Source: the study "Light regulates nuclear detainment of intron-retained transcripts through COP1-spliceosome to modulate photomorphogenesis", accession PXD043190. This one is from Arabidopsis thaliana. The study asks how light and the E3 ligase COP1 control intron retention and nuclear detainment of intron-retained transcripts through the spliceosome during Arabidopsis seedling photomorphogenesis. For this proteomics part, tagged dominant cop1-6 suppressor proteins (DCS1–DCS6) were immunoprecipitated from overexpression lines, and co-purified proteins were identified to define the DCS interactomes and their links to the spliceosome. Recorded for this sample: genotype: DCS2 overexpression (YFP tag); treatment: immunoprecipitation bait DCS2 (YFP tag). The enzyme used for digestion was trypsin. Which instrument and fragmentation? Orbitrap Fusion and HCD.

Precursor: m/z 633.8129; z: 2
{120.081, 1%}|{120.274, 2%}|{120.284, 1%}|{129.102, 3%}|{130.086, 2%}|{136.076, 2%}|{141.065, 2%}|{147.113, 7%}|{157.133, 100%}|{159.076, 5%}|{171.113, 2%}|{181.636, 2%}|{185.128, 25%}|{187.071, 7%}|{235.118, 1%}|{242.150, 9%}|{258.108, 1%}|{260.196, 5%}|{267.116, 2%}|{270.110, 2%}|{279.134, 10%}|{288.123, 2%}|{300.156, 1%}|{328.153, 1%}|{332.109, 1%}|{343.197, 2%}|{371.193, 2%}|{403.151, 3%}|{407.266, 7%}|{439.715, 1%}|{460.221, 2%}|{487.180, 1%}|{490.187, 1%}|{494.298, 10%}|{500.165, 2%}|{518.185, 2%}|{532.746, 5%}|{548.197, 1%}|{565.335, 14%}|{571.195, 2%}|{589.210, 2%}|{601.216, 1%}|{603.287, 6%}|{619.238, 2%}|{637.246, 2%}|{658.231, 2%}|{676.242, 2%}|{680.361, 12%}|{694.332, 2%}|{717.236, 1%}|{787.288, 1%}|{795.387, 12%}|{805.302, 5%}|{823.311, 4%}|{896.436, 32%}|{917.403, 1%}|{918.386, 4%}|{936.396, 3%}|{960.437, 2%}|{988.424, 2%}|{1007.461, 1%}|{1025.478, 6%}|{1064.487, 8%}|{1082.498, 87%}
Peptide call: AIGETDDASFIK (almost certain, 99%)
Modified residues: none
Molecular formula: C55H87N13O21
Theoretical neutral mass: 1265.6139 Da
Precursor error: -2.1 ppm
Protein match: Magnesium-protoporphyrin IX monomethyl ester [oxidative] cyclase, chloroplastic (CRD1, Q9M591)
Protein positions: 358-369
Species: Arabidopsis thaliana
Precursor neutral mass: 1265.611 Da
Termini: one end was not made by the enzyme
Fragment annotation: y1 147.113; y2 260.196; y3 407.266; y4 494.298; y5 565.335; y6 680.361; y7 795.387; y8 896.436; y9 1025.478; y10 1082.498; b2 185.128; b3 242.150; b4 371.193; y1-H2O 129.102; y1-NH3 130.086; y8-H2O²⁺ 439.715; y9-H2O 1007.461; y10-H2O 1064.487; y10-H2O²⁺ 532.746; a2 157.133; a4 343.197; internal AS-H2O 141.065; internal AS 159.076; internal IG 171.113; internal GE 187.071; internal IGE 300.156; internal TDD 332.109; imm F 120.081